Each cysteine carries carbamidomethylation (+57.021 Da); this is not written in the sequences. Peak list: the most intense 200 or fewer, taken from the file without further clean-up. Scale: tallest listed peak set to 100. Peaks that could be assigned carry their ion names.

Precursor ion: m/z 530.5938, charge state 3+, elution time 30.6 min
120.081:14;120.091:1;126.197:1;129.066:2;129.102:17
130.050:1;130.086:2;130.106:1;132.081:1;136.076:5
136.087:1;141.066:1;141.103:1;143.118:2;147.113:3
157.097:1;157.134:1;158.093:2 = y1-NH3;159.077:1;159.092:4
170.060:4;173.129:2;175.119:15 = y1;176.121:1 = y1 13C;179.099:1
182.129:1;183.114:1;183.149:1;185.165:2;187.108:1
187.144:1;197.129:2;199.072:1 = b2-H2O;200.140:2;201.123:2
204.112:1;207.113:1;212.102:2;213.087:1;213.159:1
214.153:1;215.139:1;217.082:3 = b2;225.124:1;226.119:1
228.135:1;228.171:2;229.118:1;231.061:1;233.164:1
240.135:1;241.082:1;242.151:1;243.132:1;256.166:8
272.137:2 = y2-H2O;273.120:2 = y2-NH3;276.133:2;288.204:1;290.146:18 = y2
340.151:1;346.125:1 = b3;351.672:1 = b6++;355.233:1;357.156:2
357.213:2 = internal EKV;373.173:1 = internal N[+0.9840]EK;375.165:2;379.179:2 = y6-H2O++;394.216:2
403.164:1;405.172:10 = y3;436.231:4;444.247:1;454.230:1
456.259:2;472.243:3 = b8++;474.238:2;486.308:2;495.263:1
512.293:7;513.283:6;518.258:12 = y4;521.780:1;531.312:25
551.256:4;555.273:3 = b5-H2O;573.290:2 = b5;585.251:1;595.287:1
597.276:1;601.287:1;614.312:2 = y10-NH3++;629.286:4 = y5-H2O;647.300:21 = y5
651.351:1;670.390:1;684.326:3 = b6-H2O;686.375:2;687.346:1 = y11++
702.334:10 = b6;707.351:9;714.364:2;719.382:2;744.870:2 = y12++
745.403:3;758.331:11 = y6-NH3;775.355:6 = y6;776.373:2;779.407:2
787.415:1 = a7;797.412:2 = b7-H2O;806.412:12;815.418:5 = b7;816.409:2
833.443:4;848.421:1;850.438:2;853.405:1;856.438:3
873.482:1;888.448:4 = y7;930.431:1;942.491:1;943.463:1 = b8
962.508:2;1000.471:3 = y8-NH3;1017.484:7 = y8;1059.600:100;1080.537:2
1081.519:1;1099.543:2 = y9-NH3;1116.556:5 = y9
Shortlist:
1. TN[+0.9840]EKVELQELN[+0.9840]DR	0.98
Molecular formula: C65H108N18O28 | Monoisotopic mass: 1588.7580 Da | Mass error: +1.0 ppm | Share of listed intensity explained: 34% | Bonds covered: 12 of 12 | Neutral mass: 1588.760 Da | Order not shown by the fragments: none

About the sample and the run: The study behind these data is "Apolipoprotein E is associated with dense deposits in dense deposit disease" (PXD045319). The origin of the sample is Homo sapiens. Conditions of this sample: material: laser-microdissected glomeruli (FFPE kidney biopsy). Proteins were digested with trypsin.